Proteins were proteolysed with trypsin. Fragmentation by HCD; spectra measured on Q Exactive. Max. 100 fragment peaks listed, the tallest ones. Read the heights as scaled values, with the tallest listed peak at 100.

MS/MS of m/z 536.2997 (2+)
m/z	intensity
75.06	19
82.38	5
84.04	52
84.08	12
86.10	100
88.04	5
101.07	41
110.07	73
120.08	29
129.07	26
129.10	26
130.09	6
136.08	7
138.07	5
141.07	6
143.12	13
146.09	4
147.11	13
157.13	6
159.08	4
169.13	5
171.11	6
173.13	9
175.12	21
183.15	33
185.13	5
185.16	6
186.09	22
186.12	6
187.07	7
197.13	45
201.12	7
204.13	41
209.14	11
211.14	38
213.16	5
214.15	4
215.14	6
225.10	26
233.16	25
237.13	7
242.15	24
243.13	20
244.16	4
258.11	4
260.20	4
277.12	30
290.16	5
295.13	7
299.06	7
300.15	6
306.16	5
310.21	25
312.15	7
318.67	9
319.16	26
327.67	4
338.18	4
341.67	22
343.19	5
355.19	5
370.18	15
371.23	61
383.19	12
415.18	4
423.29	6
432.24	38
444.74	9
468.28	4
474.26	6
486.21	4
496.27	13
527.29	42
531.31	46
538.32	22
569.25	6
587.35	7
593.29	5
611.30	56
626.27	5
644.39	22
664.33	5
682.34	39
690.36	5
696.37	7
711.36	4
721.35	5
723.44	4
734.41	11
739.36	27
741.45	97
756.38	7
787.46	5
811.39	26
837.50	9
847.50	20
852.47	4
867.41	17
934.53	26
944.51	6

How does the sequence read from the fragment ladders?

Taking the precursor at m/z 536.2997 with its charge of 2+, we get a neutral mass of 1070.585 Da.

Start at 19.018 (water plus a proton) and follow the y series from the C-terminus:
y1 175.12: +156.10 = R
y(n) 474.26: +299.14 = an unresolved gap
y(n) 587.35: +113.09 = L/I
y(n) 734.41: +147.06 = F
y(n) 847.50: +113.09 = L/I
y(n) 934.53: +87.03 = S
Last y -> MH+ (whole peptide): 137.06 = H

In the b series, reading runs from the N-terminus and begins at a proton (1.007):
b2 225.10: +224.09 = a gap, perhaps H + S
b3 338.18: +113.08 = L/I

Combined: HSLFL[299.14 Da]R. These steps give only the mass of each gap. L is written for L/I.

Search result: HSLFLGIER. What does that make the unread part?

- GIE: calculated 299.148, observed 299.14
The whole peptide comes to 1070.587 Da, against 1070.585 measured.

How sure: 99%
What each peak is: 86.10 immonium L/I, 110.07 immonium H, 84.04 immonium E-18, 527.29 precursor-18^2, 120.08 immonium F, 225.10 b2, 934.53 y8, 175.12 y1, 847.50 y7, 734.41 y6, 587.35 y5, 300.15 GIE internal, 474.26 y4, 338.18 b3